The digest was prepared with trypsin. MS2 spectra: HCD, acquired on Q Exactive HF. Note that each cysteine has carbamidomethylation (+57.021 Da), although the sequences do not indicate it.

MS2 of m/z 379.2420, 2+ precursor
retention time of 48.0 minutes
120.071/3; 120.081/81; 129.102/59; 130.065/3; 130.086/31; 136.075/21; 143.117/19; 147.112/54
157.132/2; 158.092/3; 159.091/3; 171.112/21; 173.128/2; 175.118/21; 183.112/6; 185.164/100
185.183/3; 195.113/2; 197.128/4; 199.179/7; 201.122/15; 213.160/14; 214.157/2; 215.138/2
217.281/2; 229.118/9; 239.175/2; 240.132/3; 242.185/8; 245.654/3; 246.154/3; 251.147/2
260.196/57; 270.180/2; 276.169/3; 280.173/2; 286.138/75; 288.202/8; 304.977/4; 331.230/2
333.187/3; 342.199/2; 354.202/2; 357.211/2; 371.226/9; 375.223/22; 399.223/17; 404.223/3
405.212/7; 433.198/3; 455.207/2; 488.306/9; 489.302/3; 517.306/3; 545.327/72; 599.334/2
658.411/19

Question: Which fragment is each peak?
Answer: 129.102 [y1-H2O], 130.086 [y1-NH3], 143.117 [internal-IG-CO], 147.112 [y1], 171.112 [internal-IG], 185.164 [a2], 201.122 [internal-ID-CO], 213.160 [b2], 229.118 [internal-ID], 242.185 [a3], 260.196 [y2], 270.180 [b3], 286.138 [internal-GID], 342.199 [internal-IDL], 357.211 [y3-H2O], 375.223 [y3], 399.223 [internal-IGID], 488.306 [y4], 545.327 [y5], 658.411 [y6]

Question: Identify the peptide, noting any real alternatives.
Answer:
#1 VIGIDLK [0.99]

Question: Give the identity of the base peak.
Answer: That's a2 at m/z 185.164, in other words the first 2 residues (VI), charge 1+, minus CO.

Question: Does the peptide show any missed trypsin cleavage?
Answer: There are none.

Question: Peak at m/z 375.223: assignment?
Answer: m/z 375.223 is due to y3, that is, the last 3 residues (DLK), charge 1+.

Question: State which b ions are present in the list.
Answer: b2 and b3.